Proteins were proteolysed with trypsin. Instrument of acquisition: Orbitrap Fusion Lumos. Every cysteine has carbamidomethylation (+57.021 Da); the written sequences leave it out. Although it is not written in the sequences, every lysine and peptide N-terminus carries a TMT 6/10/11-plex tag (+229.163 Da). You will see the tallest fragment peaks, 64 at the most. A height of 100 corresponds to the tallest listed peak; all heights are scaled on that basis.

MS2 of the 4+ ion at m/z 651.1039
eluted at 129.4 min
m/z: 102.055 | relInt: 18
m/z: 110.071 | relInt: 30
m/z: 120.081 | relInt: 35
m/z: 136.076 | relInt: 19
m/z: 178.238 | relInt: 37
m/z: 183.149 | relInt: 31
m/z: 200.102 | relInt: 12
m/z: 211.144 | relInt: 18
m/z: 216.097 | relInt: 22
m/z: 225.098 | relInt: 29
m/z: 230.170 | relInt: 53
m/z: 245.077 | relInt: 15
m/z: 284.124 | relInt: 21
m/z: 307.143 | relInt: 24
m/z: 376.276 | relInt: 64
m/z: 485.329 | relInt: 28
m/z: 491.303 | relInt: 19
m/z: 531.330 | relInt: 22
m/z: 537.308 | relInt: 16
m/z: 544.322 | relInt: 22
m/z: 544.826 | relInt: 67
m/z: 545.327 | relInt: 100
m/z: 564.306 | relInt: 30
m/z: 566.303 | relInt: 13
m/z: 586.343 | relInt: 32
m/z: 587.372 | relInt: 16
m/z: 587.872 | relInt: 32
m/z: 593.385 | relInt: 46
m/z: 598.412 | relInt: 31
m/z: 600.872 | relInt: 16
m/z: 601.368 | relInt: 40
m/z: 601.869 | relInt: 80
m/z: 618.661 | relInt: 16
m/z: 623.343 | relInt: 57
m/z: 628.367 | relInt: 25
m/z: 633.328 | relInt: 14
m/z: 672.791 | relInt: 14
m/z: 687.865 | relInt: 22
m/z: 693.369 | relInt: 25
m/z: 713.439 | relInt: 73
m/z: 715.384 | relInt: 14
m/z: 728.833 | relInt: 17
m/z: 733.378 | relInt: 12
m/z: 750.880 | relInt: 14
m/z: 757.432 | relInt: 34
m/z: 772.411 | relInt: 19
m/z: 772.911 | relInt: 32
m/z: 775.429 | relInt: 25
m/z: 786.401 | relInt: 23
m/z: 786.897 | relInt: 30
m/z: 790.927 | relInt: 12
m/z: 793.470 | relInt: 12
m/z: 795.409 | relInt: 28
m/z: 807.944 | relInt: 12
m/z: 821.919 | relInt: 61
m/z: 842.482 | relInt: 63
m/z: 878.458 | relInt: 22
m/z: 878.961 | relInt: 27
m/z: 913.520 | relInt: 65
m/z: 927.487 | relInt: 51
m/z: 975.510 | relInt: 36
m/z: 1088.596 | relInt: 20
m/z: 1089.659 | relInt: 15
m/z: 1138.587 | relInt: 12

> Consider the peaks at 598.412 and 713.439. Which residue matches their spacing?
The difference is 115.027, which corresponds to aspartate (D), residue mass 115.027.

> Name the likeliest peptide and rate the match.
ALALDEAVSQSAQIAEFHDK - 0.99

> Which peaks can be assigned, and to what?
immonium E at 102.055 | immonium H at 110.071 | immonium F at 120.081 | cleaved tag at 230.170 | y1+ at 376.276 | b3+ at 485.329 | y2+ at 491.303 | b4+ at 598.412 | y3+ at 628.367 | y10++ at 687.865 | b5+ at 713.439 | y4+ at 775.429 | y12-H2O++ at 786.401 | y12-NH3++ at 786.897 | y12++ at 795.409 | b6+ at 842.482 | b7+ at 913.520 | y6+ at 975.510 | y7+ at 1088.596

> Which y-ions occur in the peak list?
y1, y2, y3, y4, y6, y7, y10 and y12.